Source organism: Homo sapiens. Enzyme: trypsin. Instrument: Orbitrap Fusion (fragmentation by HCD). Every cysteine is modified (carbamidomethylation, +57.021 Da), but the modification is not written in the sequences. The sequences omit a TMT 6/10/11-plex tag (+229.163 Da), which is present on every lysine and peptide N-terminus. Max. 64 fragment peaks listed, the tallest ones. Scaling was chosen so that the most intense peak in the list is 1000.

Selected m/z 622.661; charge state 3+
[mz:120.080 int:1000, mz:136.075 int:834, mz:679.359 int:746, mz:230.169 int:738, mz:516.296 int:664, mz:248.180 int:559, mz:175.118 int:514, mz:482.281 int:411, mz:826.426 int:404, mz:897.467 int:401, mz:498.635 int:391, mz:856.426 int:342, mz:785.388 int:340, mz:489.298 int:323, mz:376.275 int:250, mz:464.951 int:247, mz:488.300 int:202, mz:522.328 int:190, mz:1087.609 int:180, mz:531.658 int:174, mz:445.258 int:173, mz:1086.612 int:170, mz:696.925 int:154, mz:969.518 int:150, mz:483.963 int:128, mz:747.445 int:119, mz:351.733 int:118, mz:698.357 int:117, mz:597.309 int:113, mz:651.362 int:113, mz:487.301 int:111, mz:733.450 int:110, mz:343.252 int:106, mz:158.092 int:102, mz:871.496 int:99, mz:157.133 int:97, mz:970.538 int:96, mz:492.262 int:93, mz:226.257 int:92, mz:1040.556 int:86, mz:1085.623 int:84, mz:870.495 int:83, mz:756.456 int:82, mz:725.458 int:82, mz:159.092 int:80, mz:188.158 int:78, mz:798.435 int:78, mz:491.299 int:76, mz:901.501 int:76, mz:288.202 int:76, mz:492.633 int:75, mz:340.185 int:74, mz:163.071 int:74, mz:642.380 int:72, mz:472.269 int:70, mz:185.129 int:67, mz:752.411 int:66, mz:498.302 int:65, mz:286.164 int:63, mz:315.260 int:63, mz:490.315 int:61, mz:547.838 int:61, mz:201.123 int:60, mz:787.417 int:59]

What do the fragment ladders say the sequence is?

The precursor sits at m/z 622.661 with charge 3+, so the neutral mass is 1864.961 Da.

y ladder as read from the C-terminus, with water plus a proton (19.018) as the base:
y1 175.118: +156.100 = R
y2 288.202: +113.084 = L/I
y4 482.281: +194.079 = tentatively G + H, order unknown
y5 597.309: +115.028 = D
y6 698.357: +101.048 = T
y7 785.388: +87.031 = S
y8 856.426: +71.038 = A
Gap from the last y ion to MH+: 1009.54 = a gap (residues unknown)

With a proton (1.007) as the starting point, the b ladder from the N-terminus reads:
b2 445.258: +444.251 = tentatively N + T, or Q + S, after taking off the terminal +229.16, order unknown
b3 516.296: +71.038 = A
b4 679.359: +163.063 = Y
b5 826.426: +147.067 = F
b6 897.467: +71.041 = A

From b 897.467, y 856.426 and the neutral mass: 113.08 = L/I

Combined: [444.251]AYFALASTD[194.079]LR. These steps give only the mass of each gap. Leu and Ile weigh the same, so both are written L.

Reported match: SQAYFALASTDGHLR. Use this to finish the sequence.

Gap 444.251 -> (tmt)-SQ (444.254)
Gap 194.079 -> GH (194.080)
Its calculated mass is 1864.963 Da, and the precursor gives 1864.961.

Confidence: almost certain
Peak labels: 120.08: Imm-F, 136.08: Imm-Y, 157.13: internal AL-CO, 158.09: y1-NH3, 175.12: y1, 185.13: internal AL, 230.17: cleaved tag, 288.20: y2, 445.26: b2, 482.28: y4, 488.30: a3, 516.30: b3, 597.31: y5, 651.36: a4, 679.36: b4, 698.36: y6, 785.39: y7, 798.44: a5, 826.43: b5, 856.43: y8, 897.47: b6